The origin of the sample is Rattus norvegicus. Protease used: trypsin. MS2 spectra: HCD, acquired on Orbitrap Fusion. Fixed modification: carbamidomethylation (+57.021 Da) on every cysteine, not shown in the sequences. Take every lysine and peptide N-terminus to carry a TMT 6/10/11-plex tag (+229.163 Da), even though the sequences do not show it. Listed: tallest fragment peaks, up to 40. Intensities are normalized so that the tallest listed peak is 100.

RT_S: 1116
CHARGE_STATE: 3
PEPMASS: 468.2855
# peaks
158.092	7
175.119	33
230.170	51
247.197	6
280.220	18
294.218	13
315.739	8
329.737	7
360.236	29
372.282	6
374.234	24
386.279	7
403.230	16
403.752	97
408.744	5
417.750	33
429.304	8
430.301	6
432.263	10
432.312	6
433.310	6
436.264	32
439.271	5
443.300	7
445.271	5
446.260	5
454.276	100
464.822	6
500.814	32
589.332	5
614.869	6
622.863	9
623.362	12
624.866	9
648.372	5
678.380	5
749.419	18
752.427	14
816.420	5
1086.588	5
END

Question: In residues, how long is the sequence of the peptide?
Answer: Length: 8 residues.

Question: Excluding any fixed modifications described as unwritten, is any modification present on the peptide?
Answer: None to report.

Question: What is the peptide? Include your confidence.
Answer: KAINDLDR [99%]

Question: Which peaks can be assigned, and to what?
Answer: 158.09 is y1-NH3+ | 175.12 is y1+ | 230.17 is cleaved tag | 294.22 is b1++ | 329.74 is b2++ | 386.28 is b3++ | 403.23 is y3+ | 443.30 is b4++ | 500.81 is b5++ | 614.87 is b7++ | 816.42 is y7+

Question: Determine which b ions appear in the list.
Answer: b1, b2, b3, b4, b5 and b7.

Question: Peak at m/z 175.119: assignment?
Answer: The peak at m/z 175.119 belongs to y1+, i.e. the last residue (R), charge 1+.